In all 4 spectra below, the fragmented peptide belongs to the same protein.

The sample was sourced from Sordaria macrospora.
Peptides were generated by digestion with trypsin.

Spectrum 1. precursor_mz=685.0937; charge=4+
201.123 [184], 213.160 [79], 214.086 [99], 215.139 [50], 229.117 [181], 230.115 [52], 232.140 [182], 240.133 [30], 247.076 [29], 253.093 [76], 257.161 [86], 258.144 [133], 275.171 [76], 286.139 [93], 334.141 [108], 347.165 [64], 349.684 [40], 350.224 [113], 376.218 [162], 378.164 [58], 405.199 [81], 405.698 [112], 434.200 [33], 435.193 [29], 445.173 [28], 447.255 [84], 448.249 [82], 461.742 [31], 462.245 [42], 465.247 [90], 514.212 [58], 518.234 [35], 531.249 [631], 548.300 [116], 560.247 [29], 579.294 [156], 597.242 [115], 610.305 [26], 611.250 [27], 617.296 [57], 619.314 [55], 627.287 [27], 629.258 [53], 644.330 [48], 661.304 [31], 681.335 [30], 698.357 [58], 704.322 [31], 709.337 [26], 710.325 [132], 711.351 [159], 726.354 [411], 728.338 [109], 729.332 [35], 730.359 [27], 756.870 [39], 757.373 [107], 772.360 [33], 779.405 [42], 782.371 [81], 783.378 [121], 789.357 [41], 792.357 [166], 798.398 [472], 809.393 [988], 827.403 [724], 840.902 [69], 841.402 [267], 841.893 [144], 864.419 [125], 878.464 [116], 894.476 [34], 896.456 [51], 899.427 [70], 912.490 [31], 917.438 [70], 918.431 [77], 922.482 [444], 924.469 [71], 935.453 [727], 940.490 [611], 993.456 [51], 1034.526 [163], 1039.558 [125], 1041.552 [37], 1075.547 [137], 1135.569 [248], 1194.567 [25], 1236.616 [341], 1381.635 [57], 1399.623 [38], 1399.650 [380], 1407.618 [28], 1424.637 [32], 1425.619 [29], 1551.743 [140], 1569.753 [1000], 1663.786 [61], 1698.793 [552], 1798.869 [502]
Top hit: VIHDNFTIVEGLM[Dioxidation]TTVHSYTATQK (0.90)
Explained peaks:
- y2, 275.171
- y3, 376.218
- y4, 447.255
- y5, 548.300
- y7, 798.398
- y8, 935.453
- y9, 1034.526
- y10, 1135.569
- y11, 1236.616
- y12, 1399.650
- y13^2, 756.870
- y14, 1569.753
- y15, 1698.793
- y16^2, 899.427
- y21^2, 1194.567
- b2, 213.160
- b3, 350.224
- b4, 465.247
- b5, 579.294
- b6, 726.354
- b7, 827.403
- b8, 940.490
- b9, 1039.558
- b23^3, 864.419
- y2-H2O, 257.161
- y2-NH3, 258.144
- y8-H2O, 917.438
- y8-NH3, 918.431
- y11-NH3^2, 610.305
- y12-H2O, 1381.635
- y14-H2O, 1551.743
- y15-H2O^2, 840.902
- y15-NH3^2, 841.402
- b6-NH3, 709.337
- b7-H2O, 809.393
- b7-H2O^2, 405.199
- b7-NH3^2, 405.698
- b8-H2O, 922.482
- b8-H2O^2, 461.742
- a6, 698.357
- a8, 912.490
- int TV, 201.123
- int TI, 215.139
- int VE, 229.117
- int TQ, 230.115
- int HD, 253.093
- int VEG, 286.139
- int GLM[Dioxidation], 334.141
- int GLM[Dioxidation]T, 435.193

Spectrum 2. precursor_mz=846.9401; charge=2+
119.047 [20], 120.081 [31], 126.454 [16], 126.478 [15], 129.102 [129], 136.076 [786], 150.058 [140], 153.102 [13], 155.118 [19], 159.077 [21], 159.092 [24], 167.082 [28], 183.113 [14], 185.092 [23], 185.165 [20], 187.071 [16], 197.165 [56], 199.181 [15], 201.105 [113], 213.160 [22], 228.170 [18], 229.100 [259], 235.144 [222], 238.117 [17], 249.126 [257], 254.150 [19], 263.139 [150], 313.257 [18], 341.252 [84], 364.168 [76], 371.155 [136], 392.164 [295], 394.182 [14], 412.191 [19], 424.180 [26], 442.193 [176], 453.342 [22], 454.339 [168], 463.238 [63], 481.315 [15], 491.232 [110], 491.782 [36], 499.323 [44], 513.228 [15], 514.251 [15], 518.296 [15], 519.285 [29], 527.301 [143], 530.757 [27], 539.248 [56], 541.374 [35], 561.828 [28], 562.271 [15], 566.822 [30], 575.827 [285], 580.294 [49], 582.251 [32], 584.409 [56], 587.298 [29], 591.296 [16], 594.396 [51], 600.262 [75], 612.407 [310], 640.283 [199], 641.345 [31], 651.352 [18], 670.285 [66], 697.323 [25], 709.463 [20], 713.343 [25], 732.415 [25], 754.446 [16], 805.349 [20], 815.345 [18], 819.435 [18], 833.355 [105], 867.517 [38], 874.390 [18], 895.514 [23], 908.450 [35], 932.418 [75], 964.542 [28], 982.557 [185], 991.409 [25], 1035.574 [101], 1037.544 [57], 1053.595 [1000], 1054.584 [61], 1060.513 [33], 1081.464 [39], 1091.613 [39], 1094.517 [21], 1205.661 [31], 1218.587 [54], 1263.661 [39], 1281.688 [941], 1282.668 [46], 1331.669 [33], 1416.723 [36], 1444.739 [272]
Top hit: KVIISAPSADAPMYVM (0.99)
Explained peaks:
- y1, 150.058
- y2, 249.126
- y3, 412.191
- y5, 640.283
- y10, 1081.464
- b2, 228.170
- b3, 341.252
- b4, 454.339
- b5, 541.374
- b6, 612.407
- b7, 709.463
- b10, 982.557
- b10^2, 491.782
- b11, 1053.595
- b11^2, 527.301
- b12^2, 575.827
- b13, 1281.688
- b13^2, 641.345
- b14, 1444.739
- y3-H2O, 394.182
- b6-H2O, 594.396
- b10-H2O, 964.542
- b11-H2O, 1035.574
- b11-H2O^2, 518.296
- b12-H2O^2, 566.822
- a3, 313.257
- a6, 584.409
- int SA, 159.077
- int PS-H2O, 167.082
- int PS, 185.092
- int VI-CO, 185.165
- int AD, 187.071
- int PM-CO, 201.105
- int VI, 213.160
- int PM, 229.100
- int YV-CO, 235.144
- int YV, 263.139
- int PSAD, 371.155
- int PMY, 392.164
- int PSADA, 442.193
- int PMYV, 491.232
- int PSADAP, 539.248
- Imm-Y, 136.076

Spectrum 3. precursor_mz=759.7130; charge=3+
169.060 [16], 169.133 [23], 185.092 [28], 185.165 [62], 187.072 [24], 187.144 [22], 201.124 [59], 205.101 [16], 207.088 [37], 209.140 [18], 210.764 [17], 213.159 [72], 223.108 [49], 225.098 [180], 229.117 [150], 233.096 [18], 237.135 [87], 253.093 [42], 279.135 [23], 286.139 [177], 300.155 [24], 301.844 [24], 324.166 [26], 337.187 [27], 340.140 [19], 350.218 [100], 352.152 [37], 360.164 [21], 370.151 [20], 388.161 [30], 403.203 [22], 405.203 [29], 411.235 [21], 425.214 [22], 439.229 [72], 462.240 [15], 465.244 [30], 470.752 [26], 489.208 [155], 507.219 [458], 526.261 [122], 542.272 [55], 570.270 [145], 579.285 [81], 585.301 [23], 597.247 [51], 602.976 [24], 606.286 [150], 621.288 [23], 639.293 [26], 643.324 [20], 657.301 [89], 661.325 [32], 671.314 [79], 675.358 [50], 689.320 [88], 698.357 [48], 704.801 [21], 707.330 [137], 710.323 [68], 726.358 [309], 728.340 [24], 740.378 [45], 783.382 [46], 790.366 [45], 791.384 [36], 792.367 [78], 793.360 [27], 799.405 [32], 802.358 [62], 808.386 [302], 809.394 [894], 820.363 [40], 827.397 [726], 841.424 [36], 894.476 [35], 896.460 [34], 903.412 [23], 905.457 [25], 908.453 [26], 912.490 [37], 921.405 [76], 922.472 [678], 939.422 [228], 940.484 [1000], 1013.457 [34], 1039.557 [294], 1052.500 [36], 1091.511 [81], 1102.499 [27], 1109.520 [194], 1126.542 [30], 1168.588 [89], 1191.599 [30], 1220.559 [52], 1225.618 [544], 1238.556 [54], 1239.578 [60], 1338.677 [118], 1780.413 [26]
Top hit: VIHDNFTIVEGLMTTVHSYT (0.99)
Explained peaks:
- y4, 507.219
- y5, 606.286
- y6, 707.330
- y7, 808.386
- y8, 939.422
- y9, 1052.500
- y10, 1109.520
- y11, 1238.556
- b2, 213.159
- b3, 350.218
- b4, 465.244
- b5, 579.285
- b6, 726.358
- b7, 827.397
- b8, 940.484
- b8^2, 470.752
- b9, 1039.557
- b10, 1168.588
- b11, 1225.618
- y3-H2O, 352.152
- y4-H2O, 489.208
- y6-H2O, 689.320
- y7-H2O, 790.366
- y8-H2O, 921.405
- y10-H2O, 1091.511
- y11-H2O, 1220.559
- b7-H2O, 809.394
- b7-H2O^2, 405.203
- b8-H2O, 922.472
- b8-NH3^2, 462.240
- a2, 185.165
- a6, 698.357
- a7, 799.405
- a8, 912.490
- int EG-H2O, 169.060
- int EG, 187.072
- int TV, 201.124
- int MT-CO, 205.101
- int HS-H2O, 207.088
- int VH-CO, 209.140
- int HS, 225.098
- int VE, 229.117
- int MT, 233.096
- int VH, 237.135
- int HD, 253.093
- int VEG, 286.139
- int EGL, 300.155
- int VHS, 324.166
- int HSY-H2O, 370.151
- int HSY, 388.161
- int TVHS, 425.214
- int TTVH, 439.229

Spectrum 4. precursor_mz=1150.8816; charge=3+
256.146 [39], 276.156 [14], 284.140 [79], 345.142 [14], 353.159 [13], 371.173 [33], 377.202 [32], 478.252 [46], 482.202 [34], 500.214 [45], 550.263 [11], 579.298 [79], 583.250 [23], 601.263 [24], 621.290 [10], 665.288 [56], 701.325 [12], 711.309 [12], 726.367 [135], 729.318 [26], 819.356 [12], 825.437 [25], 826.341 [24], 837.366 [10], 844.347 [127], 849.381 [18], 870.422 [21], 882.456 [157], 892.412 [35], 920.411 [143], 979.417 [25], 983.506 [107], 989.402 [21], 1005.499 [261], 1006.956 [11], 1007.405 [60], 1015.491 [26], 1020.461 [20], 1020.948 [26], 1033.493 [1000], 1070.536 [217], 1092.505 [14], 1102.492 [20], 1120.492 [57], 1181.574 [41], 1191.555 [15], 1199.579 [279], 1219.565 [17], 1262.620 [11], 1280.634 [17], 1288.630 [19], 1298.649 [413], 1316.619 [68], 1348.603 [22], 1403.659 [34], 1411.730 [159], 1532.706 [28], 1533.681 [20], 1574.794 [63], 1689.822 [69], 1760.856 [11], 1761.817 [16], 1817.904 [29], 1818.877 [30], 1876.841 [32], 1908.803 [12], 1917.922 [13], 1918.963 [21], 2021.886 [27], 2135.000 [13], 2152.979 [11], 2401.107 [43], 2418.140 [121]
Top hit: YTERDPSAIPWSETGADYIVESTGVFTTTEK (0.99)
Explained peaks:
- y2, 276.156
- y3, 377.202
- y4, 478.252
- y5, 579.298
- y6, 726.367
- y7, 825.437
- y8, 882.456
- y9, 983.506
- y10, 1070.536
- y11, 1199.579
- y12, 1298.649
- y13, 1411.730
- y14, 1574.794
- y15, 1689.822
- y16, 1760.856
- y20, 2135.000
- y22, 2418.140
- b4, 550.263
- b5, 665.288
- b7, 849.381
- b8, 920.411
- b9, 1033.493
- b11, 1316.619
- b12, 1403.659
- b13, 1532.706
- b16, 1761.817
- b17, 1876.841
- b18^2, 1020.461
- b19, 2152.979
- y11-H2O, 1181.574
- y12-H2O, 1280.634
- y22-NH3, 2401.107
- b9-H2O, 1015.491
- b15-NH3^2, 837.366
- b18-H2O, 2021.886
- a8, 892.412
- a9, 1005.499
- a11, 1288.630
- int PW-CO, 256.146
- int PW, 284.140
- int TGAD, 345.142
- int PWS-H2O, 353.159
- int PWS, 371.173
- int PWSE, 500.214
- int PWSET, 601.263

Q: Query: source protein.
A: Glyceraldehyde-3-phosphate dehydrogenase (GPD, Q8WZN0).

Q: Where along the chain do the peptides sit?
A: YTERDPSAIPWSETGADYIVESTGVFTTTEK (76-106), KVIISAPSADAPMYVM (117-132), VIHDNFTIVEGLMTTVHSYT (162-181), VIHDNFTIVEGLMTTVHSYTATQK (162-185).

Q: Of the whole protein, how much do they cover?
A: 71 of 338 residues (21%).